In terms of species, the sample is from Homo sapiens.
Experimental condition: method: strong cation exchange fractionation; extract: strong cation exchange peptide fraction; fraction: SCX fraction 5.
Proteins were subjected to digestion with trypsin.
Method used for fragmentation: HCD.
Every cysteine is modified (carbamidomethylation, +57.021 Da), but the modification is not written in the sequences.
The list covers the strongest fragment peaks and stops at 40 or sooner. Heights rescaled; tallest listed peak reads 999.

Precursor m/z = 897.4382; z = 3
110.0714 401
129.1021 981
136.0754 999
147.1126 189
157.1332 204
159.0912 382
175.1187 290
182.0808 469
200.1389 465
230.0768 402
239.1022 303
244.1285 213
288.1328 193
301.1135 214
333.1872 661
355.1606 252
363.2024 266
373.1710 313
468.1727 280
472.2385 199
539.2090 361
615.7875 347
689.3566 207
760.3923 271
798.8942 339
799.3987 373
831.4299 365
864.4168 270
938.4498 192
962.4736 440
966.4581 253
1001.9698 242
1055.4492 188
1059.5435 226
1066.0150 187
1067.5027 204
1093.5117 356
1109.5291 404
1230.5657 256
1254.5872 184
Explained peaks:
110.0714	imm H
175.1187	y1
244.1285	b3
333.1872	y3
355.1606	b4-H2O
373.1710	b4
472.2385	b5
615.7875	y12++
689.3566	y7
760.3923	y8
798.8942	b15++
799.3987	b15++ M+1
831.4299	y9
864.4168	b16++
962.4736	y10
1001.9698	y19++
1066.0150	y20++
1093.5117	y11
1109.5291	y21++
1230.5657	y12
Matches:
* AATEVSKELSESQVHMMAAAVADGTR selected as M+1 (90%)
Formula: C110H185N33O41S2
Monoisotopic mass: 2688.2847 Da
Matched intensity: 48%
Taxon: Homo sapiens
Residues whose order the peaks leave open: A1-T3, E8-V14, A20-D23, G24-T25